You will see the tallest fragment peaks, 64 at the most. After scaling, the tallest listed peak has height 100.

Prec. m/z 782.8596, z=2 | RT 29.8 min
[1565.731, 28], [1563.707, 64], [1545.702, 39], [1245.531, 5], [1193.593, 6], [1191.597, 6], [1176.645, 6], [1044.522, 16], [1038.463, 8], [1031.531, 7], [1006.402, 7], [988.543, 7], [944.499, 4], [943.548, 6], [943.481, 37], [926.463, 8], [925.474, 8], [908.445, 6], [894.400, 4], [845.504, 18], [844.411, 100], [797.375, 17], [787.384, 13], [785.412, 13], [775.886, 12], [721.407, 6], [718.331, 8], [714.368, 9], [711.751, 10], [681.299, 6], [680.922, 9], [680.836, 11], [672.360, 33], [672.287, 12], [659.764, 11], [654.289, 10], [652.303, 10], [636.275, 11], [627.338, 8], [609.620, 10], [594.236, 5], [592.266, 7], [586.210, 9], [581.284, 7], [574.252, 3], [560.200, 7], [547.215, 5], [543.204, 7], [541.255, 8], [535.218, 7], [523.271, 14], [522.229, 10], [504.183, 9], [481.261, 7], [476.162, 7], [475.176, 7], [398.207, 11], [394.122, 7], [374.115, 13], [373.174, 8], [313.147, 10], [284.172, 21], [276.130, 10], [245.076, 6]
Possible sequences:
1. EDEFTVGDSTVTHK | 0.99
Mods: none; Calculated mass: 1563.7053 Da; Error: -0.4 ppm; Matched intensity: 34%; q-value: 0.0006; Neutral mass: 1563.705 Da; Order not shown by the fragments: S9-T12, H13-K14
Annotation:
ion	m/z
y2	284.17
y6	672.36
y7	787.38
y8	844.41
y9	943.48
y10	1044.52
y11	1191.60
y13++	718.33
b2	245.08
b3	374.12
y9-H2O	925.47
y9-NH3	926.46
y12-NH3++	652.30

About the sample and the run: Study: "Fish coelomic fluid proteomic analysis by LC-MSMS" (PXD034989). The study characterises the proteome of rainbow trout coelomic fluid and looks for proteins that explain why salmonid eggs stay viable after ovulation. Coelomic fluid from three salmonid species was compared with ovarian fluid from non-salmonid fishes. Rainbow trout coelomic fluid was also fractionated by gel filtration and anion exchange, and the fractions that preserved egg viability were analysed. The peptides result from digestion with trypsin. Which instrument? timsTOF Pro.